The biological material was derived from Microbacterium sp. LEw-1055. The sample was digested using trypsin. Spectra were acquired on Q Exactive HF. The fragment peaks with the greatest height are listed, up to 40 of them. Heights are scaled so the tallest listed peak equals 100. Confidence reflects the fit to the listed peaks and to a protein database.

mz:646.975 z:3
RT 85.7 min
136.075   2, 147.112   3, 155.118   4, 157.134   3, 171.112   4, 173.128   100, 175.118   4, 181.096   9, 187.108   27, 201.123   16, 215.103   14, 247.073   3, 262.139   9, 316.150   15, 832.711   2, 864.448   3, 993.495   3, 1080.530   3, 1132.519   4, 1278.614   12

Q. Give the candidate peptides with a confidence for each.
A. SIDVMDPTSELGRFEDK
ID confidence: 99%

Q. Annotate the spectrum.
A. 147.11 is y1, 171.11 is internal LG, 173.13 is a2, 187.11 is internal DV-CO, 201.12 is b2, 215.10 is internal DV, 247.07 is internal MD, 262.14 is y2, 316.15 is b3, 864.45 is y7, 993.50 is y8, 1080.53 is y9, 1278.61 is y11

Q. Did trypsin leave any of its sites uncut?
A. 1 missed, following R13.